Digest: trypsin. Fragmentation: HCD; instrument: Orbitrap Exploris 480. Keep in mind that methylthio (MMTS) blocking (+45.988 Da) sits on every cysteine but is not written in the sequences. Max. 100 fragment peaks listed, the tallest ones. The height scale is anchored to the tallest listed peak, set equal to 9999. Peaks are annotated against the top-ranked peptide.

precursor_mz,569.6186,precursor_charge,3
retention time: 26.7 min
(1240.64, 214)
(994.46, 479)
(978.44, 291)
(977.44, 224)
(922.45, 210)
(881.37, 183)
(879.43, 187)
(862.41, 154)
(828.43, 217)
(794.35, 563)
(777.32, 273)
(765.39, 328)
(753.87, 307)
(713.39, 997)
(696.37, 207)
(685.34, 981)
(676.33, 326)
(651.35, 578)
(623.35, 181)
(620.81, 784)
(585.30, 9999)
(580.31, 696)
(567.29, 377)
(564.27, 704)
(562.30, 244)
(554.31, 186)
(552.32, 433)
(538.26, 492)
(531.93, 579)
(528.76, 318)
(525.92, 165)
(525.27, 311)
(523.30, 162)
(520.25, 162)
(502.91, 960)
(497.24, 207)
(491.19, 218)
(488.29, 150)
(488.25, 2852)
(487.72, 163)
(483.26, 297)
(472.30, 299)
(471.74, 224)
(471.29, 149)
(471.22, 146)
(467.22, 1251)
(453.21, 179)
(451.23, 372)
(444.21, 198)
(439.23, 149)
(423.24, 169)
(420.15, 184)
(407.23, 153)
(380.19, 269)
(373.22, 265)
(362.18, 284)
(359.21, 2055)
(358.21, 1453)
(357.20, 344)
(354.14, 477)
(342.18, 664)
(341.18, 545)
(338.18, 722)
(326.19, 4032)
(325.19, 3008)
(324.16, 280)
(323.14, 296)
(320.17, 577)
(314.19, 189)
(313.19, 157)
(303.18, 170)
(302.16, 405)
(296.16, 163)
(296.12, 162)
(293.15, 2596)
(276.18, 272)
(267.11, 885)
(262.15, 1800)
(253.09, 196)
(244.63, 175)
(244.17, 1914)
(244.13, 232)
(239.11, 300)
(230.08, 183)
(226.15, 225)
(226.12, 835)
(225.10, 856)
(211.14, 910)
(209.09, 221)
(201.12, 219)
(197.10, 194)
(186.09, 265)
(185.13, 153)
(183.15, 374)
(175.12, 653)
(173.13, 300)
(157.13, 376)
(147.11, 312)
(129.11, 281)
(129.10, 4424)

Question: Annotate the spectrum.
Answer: 175.12 y1 +R | 262.15 y2 +S | 488.25 y4 +PE | 244.63 y4^2 | 585.30 y5 +P | 293.15 y5^2 | 713.39 y6 +K | 357.20 y6^2 | 828.43 y7 +D | 471.74 y8^2 +N | 528.76 y9^2 +N | 564.27 y10^2 +A | 1240.64 y11 +L | 620.81 y11^2 | 685.34 y12^2 +E | 753.87 y13^2 +H | 502.91 y13^3 | 531.93 y14^3 +S | 201.12 b2 +LS | 338.18 b3 +H | 467.22 b4 +E | 580.31 b5 +L | 651.35 b6 +A | 765.39 b7 +N | 879.43 b8 +N | 994.46 b9 +D | 471.22 y4-NH3 | 567.29 y5-H2O | 696.37 y6-NH3 | 676.33 y12-H2O^2 | 320.17 b3-H2O | 562.30 b5-H2O | 862.41 b8-NH3 | 977.44 b9-NH3 | 173.13 a2 | 439.23 a4 | 623.35 a6 | 157.13 int LA-CO | 185.13 int LA | 186.09 int AN | 197.10 int SH-CO | 225.10 int SH | 226.15 int KP | 230.08 int ND | 239.11 int HE-CO | 244.13 int DK | 267.11 int HE | 324.16 int PPE | 341.18 int DKP | 354.14 int SHE | 362.18 int HEL-H2O | 380.19 int HEL | 451.23 int HELA

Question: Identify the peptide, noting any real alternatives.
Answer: LSHELANNDKPPESR - 99%